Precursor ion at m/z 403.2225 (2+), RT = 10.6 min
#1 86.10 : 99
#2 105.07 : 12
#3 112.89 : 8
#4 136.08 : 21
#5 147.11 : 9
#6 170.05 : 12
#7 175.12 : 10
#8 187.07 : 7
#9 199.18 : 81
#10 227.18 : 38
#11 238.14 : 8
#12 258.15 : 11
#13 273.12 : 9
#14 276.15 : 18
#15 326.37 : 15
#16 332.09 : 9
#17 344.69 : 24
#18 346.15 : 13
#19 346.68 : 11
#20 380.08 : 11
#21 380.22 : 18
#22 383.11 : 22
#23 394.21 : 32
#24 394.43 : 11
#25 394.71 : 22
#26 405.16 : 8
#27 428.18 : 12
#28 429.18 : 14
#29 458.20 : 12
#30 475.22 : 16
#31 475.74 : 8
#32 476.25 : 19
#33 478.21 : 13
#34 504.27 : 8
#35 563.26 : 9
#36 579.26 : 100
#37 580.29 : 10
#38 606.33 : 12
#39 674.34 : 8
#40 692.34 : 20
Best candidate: ILTSDEK - 90%
Modified residues: none
Elemental formula: C34H60N8O14
Matched intensity: 58%
Bonds covered: 5 of 6
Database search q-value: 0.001
Precursor neutral mass: 804.430 Da
What each peak is:
* 147.11 = y1 +K
* 276.15 = y2 +E
* 478.21 = y4 +SD
* 579.26 = y5 +T
* 692.34 = y6 +L
* 346.68 = y6^2+
* 227.18 = b2 +IL
* 258.15 = y2-H2O
* 674.34 = y6-H2O
* 199.18 = a2
* 394.21 = precursor-H2O^2+
* 394.71 = precursor-NH3^2+
* 86.10 = imm. L/I

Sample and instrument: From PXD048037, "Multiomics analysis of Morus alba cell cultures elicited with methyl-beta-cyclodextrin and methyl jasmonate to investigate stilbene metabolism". The sample derives from Morus alba. Recorded for this sample: material: suspension culture cells; extract: total protein, phenol extraction, tryptic digest; time: 48 h. Peptides were produced with trypsin as the protease. Fragmentation was carried out by CID, with 6550 iFunnel Q-TOF LC/MS as the instrument.